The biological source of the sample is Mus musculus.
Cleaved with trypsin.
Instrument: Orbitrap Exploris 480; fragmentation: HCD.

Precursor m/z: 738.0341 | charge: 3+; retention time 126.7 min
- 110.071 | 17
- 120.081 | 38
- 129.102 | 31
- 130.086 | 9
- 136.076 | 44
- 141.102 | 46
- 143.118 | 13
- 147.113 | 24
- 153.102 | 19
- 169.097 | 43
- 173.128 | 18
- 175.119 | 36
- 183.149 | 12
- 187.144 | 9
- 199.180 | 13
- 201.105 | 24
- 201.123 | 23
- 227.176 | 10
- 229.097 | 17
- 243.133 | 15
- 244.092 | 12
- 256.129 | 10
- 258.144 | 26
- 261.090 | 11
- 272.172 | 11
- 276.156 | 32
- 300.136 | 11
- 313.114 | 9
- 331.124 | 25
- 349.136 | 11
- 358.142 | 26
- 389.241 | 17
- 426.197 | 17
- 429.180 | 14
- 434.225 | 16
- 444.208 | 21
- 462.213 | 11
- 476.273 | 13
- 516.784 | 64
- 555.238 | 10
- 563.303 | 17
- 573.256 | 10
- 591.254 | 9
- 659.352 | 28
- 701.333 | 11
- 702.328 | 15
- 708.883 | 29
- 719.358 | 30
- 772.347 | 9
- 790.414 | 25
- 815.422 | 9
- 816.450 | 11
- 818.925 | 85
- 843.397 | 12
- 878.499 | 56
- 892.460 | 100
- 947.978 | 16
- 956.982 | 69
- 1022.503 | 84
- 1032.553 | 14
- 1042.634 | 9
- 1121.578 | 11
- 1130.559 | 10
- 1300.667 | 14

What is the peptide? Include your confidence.
APMEFGYVGIDSILEQMRR (confidence 0.99)

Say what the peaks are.
175.119 = y1 | 719.358 = y5 | 1032.553 = y8 | 516.784 = y8^2 | 659.352 = y11^2 | 708.883 = y12^2 | 790.414 = y13^2 | 818.925 = y14^2 | 892.460 = y15^2 | 956.982 = y16^2 | 1022.503 = y17^2 | 169.097 = b2 | 300.136 = b3 | 429.180 = b4 | 702.328 = y5-17 | 815.422 = y6-17 | 1130.559 = y9-17 | 1300.667 = y11-17 | 947.978 = y16-18^2 | 141.102 = a2 | 173.128 = SI-28 internal | 199.180 = IL-28 internal | 201.123 = SI internal | 227.176 = IL internal | 243.133 = LE internal | 261.090 = ME internal | 358.142 = PME internal | 120.081 = imm. F | 136.076 = imm. Y